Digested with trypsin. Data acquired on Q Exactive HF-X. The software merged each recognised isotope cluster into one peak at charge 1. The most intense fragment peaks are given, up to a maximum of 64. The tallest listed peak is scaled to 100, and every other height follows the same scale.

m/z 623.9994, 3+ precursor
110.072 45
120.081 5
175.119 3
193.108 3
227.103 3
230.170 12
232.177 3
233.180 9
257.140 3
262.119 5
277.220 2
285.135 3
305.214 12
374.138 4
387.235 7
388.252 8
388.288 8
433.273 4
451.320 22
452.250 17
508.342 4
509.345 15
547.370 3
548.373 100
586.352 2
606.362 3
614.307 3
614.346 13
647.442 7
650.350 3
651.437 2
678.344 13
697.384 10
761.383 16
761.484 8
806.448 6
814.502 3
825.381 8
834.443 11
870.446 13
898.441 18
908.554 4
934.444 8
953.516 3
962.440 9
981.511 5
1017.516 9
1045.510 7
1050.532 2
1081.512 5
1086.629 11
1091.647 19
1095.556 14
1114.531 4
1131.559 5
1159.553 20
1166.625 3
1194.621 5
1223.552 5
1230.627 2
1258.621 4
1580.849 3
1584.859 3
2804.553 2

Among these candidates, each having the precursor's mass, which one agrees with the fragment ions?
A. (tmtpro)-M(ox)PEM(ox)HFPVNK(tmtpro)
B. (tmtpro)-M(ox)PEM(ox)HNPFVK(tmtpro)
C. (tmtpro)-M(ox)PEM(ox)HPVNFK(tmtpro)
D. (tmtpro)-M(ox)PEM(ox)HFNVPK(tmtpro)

D, that is, (tmtpro)-M(ox)PEM(ox)HFNVPK(tmtpro).

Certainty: very strong, 99%
Annotated peaks: 451.32 y1; 548.37 y2; 647.44 y3; 761.48 y4; 908.55 y5; 452.25 b1; 678.34 b3; 825.38 b4; 962.44 b5; 1223.55 b7; 614.35 b3-CH4SO; 761.38 b4-CH4SO; 898.44 b5-CH4SO; 1045.51 b6-CH4SO; 1159.55 b7-CH4SO; 1258.62 b8-CH4SO; 650.35 a3; 934.44 a5; 227.10 int(PE); 257.14 int(HF-CO); 262.12 int(FN); 285.14 int(HF); 374.14 int(PEM(ox)); 110.07 immonium H; 120.08 immonium F; 305.21 intact tag